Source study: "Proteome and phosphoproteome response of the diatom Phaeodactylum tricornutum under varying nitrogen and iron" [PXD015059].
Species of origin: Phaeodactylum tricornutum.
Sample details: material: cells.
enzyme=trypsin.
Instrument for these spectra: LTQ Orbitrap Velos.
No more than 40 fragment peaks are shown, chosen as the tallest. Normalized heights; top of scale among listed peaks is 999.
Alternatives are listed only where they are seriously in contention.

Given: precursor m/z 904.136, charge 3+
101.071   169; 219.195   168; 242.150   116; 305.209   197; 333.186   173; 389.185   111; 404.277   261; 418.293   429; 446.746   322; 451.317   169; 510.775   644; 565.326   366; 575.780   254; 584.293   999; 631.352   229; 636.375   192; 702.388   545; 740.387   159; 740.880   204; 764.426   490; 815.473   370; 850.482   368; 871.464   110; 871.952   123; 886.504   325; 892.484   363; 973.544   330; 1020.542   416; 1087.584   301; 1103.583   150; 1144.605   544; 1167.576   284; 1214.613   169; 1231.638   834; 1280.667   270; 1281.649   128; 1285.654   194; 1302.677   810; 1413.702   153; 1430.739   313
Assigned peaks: 333.186 -> y3+ | 631.352 -> y6+ | 702.388 -> y7+ | 815.473 -> y8+ | 886.504 -> y9+ | 973.544 -> y10+ | 1087.584 -> y11+ | 1144.605 -> y12+ | 1231.638 -> y13+ | 1302.677 -> y14+ | 1430.739 -> y15+ | 418.293 -> b1+ | 565.326 -> b2+ | 636.375 -> b3+ | 764.426 -> b4+ | 892.484 -> b5+ | 1020.542 -> b6+ | 1167.576 -> b7+ | 1280.667 -> b8+ | 1214.613 -> y13-NH3+ | 1285.654 -> y14-NH3+ | 1413.702 -> y15-NH3+ | 1103.583 -> b7-CH4SO+ | 242.150 -> internal LQ | 389.185 -> internal QM[Oxidation]L | 101.071 -> Q immonium
Suggested sequence: [iTRAQ8plex]-LM[Oxidation]AQQQM[Oxidation]LQASGNSALANALASR
Confidence: 99%
Alternatives: -
Mods: an iTRAQ 8-plex tag on the N-terminus, oxidation on M2 and oxidation on M7; Chemical formula: C104[13C]7H192N35[15N]O38S2; Intensity explained: 68%; Source protein: Uncharacterized protein (PHATRDRAFT_bd1686, B7S450); Order taken from the database: N18-L20, A21-R23